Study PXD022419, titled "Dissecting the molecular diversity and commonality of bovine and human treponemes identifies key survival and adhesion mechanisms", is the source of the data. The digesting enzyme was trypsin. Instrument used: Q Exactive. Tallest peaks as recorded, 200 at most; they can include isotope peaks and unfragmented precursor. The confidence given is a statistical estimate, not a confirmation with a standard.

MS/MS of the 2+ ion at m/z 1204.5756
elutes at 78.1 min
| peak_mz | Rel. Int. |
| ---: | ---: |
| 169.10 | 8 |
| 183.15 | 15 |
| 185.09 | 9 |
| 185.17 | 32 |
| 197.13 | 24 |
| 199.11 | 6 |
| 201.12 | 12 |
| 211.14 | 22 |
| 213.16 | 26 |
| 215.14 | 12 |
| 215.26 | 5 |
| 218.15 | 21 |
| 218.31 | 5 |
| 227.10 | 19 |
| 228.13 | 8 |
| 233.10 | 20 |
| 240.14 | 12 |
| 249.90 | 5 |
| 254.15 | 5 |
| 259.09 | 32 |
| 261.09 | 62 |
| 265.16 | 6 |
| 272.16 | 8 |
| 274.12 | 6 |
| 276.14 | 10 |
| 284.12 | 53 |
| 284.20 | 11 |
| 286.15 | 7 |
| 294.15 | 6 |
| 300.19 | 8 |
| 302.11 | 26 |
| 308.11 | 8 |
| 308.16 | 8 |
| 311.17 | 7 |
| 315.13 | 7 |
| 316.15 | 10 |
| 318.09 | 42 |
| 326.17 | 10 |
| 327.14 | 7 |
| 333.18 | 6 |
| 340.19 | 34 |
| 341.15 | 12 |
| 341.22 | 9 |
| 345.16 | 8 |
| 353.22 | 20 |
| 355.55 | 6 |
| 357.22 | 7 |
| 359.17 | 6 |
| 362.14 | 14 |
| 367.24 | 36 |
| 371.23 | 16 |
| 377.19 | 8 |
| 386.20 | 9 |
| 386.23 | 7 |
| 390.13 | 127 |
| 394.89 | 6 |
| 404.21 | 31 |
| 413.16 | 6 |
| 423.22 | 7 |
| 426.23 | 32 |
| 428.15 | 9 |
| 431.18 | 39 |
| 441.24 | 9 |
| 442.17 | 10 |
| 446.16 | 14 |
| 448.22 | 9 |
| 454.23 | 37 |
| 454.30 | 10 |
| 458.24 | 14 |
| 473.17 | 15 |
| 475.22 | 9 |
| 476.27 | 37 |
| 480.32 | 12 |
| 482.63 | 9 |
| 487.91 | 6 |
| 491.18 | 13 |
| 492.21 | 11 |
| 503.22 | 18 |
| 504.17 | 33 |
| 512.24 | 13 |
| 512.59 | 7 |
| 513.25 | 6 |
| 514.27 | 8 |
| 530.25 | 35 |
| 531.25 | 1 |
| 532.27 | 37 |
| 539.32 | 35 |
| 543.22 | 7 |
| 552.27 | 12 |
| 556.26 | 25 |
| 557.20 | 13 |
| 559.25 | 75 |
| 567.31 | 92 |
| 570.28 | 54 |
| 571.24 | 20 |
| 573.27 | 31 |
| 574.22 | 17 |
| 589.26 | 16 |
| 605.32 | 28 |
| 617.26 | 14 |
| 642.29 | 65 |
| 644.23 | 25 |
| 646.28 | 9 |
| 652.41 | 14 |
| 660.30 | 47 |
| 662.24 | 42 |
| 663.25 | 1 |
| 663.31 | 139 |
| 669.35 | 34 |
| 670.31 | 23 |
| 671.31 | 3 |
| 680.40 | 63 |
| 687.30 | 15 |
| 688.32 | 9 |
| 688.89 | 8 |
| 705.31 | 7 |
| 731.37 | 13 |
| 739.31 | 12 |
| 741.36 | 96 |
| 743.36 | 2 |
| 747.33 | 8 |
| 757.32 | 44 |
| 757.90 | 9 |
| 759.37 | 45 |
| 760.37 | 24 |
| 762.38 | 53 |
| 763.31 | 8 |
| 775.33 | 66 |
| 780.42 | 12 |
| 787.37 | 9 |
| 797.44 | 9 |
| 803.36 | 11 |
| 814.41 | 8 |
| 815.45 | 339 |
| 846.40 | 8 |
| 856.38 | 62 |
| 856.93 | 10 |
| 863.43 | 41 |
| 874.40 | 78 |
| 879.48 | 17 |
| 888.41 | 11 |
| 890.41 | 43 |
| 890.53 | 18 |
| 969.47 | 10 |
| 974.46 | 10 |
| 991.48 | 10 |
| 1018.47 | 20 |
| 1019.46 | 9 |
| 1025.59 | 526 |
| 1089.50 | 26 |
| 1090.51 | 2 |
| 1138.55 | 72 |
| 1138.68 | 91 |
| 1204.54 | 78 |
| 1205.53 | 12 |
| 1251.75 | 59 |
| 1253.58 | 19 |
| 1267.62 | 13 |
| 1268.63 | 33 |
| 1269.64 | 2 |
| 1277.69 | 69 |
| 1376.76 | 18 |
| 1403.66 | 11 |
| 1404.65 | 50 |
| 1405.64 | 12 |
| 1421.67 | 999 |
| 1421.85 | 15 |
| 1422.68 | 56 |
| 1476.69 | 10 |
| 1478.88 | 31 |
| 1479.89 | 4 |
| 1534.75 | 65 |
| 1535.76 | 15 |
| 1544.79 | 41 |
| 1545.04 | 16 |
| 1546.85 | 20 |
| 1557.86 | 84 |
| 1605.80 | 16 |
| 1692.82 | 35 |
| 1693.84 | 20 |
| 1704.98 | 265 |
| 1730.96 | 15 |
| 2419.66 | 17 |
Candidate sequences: {"VLSDDWSAIPADFQTVMQADAK": 0.99}
Mods: none | Theoretical neutral mass: 2407.1366 Da | Precursor error: +0.0 ppm | Backbone bonds with an ion: 17 of 21 | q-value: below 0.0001 | Neutral mass: 2407.137 Da | Residues the ladder does not order: V1-L2, P10-A11, A21-K22
Fragment annotation: y13 = 1421.67; y6 = 663.31; b8 = 874.40; internal-PADFQ = 559.25; y10 = 1138.55; y14 = 1534.75; b8-H2O = 856.38; y13+i = 1422.68; y7 = 762.38; internal-PAD = 284.12; y13-NH3 = 1404.65; internal-PADFQT = 660.30; y14-NH3²⁺ = 759.37; internal-SDD = 318.09; y8 = 863.43; internal-LSDD = 431.18; y5 = 532.27; b5 = 530.25; y16 = 1692.82; internal-SDDW = 504.17; a2 = 185.17; y4 = 404.21; y20-H2O²⁺ = 1089.50; b2 = 213.16; y2 = 218.15; internal-AIPA = 353.22; y16+i = 1693.84; y11 = 1253.58; y15 = 1605.80; y14+i = 1535.76; internal-WSAI = 458.24; b5-H2O = 512.24; y2-NH3 = 201.12; internal-DFQT = 492.21; y13-H2O = 1403.66; b7 = 803.36; b9-H2O = 969.47; y3-NH3 = 316.15; y9-NH3 = 974.46; y9 = 991.48; y4-H2O = 386.20; y6-NH3 = 646.28; y8-NH3 = 846.40; internal-WSA = 345.16; b3 = 300.19; internal-SAI = 272.16; y5-H2O = 514.27; internal-FQT = 377.19; internal-WSA-H2O = 327.14; internal-QAD = 315.13; internal-VMQ = 359.17; y3 = 333.18; internal-SAI-H2O = 254.15; b5+i = 531.25
Probably co-isolated: MEEITTPEGGILIPIPIETEVK, charge 2, m/z 1205.15; its peaks: b2 = 261.09; b3 = 390.13; y4 = 476.27; b4 = 503.22; y5 = 605.32; y7 = 815.45; y9 = 1025.59; y10 = 1138.68; y11 = 1251.75; y13 = 1421.85; y14 = 1478.88; y16 = 1704.98